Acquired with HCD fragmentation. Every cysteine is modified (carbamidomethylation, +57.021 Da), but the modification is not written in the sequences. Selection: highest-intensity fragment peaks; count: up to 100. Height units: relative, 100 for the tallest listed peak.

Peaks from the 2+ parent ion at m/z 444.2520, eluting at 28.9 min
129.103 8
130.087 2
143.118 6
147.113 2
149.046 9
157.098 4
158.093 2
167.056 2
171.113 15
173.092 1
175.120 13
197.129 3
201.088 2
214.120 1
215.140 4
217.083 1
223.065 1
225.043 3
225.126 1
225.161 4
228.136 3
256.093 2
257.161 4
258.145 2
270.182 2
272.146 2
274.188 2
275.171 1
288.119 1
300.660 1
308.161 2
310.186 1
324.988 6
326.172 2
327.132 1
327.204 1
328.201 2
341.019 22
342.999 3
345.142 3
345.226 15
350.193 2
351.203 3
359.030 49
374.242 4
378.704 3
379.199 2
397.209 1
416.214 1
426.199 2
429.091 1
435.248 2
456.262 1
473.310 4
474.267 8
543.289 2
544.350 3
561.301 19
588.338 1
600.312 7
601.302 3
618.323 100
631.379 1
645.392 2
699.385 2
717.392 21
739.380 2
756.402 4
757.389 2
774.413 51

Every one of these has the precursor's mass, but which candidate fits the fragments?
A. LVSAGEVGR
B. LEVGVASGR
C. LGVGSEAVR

Answer C: LGVGSEAVR.

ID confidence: 0.99
Interpreted peaks: y1 at 175.120, y2 at 274.188, y3 at 345.226, y4 at 474.267, y5 at 561.301, y6 at 618.323, y7 at 717.392, y8 at 774.413, b2 at 171.113, b3 at 270.182, b4 at 327.204, y1-NH3 at 158.093, y2-NH3 at 257.161, y3-NH3 at 328.201, y4-H2O at 456.262, y5-H2O at 543.289, y5-H2O^2 at 272.146, y6-H2O at 600.312, y6-NH3 at 601.302, y6-H2O^2 at 300.660, y7-H2O at 699.385, y7-H2O^2 at 350.193, y8-H2O at 756.402, y8-NH3 at 757.389, y8-H2O^2 at 378.704, y8-NH3^2 at 379.199, a2 at 143.118, parent-H2O^2 at 435.248, internal GV-CO at 129.103, internal GV at 157.098, internal EA-CO at 173.092, internal EA at 201.088, internal GVG at 214.120, internal SE at 217.083, internal SEA at 288.119, internal GSEA at 345.142